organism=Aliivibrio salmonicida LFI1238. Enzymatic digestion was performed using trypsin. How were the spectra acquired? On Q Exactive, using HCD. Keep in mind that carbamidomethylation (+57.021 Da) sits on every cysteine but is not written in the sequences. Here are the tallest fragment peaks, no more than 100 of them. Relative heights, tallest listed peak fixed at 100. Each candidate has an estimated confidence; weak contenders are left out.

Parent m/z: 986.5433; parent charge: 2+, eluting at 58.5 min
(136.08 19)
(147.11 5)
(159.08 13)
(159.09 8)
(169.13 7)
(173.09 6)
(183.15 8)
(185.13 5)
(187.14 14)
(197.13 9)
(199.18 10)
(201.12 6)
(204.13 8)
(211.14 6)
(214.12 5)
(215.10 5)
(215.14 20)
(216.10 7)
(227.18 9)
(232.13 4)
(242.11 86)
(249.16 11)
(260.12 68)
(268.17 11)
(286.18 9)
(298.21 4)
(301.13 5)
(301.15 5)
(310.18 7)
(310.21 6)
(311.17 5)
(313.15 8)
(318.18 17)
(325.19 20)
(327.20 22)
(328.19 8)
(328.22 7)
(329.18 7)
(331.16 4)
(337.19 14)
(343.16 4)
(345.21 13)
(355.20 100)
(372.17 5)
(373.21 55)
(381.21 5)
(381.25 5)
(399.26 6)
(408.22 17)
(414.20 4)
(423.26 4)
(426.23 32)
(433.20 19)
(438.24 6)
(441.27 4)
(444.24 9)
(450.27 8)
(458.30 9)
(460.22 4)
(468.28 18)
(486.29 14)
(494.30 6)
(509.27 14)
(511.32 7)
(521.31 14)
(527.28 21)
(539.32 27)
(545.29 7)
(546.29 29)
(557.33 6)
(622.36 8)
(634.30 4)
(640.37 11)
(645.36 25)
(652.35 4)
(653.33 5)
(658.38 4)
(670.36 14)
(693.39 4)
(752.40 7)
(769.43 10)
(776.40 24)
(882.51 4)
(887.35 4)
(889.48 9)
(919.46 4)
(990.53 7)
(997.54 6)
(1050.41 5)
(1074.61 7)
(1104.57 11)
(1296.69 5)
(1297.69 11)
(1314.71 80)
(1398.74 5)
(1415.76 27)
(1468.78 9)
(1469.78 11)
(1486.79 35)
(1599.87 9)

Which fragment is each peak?
y1 147.11, b2 159.08, internal-AT 173.09, internal-PL-28 183.15, internal-IA 185.13, internal-TL-28 187.14, internal-TL-18 197.13, internal-LI-28 199.18, y2 204.13, internal-PL 211.14, internal-TL 215.14, internal-NT 216.10, internal-LI 227.18, a3 232.13, b3-18 242.11, b3 260.12, internal-ATL-18 268.17, internal-ATL 286.18, internal-LIA 298.21, y3-17 301.15, internal-TLI-18 310.21, internal-LNT-18 311.17, y3 318.18, internal-PLN 325.19, internal-VLD 328.19, internal-TLI 328.22, internal-LNT 329.18, internal-LDN 343.16, a4 345.21, b4-18 355.20, b4 373.21, internal-ATLI 399.26, internal-TPLN 426.23, y4 433.20, a5 458.30, internal-NTLM 460.22, b5-18 468.28, b5 486.29, b6-18 539.32, y5 546.29, b6 557.33, b7-18 640.37, y6 645.36, b7 658.38, internal-PLNTLM 670.36, y7 776.40, y8 889.48, y9 990.53, y10 1104.57, y12-18 1296.69, y12-17 1297.69, y12 1314.71, y13-17 1398.74, y13 1415.76, y14-18 1468.78, y14-18 iso1 1469.78, y14 1486.79, y15 1599.87

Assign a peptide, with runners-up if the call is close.
SATLIATPLNTLMVLDNGK, 99%

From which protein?
Exported protein (VSAL_II0489, B6ERB2), residues 102 to 120.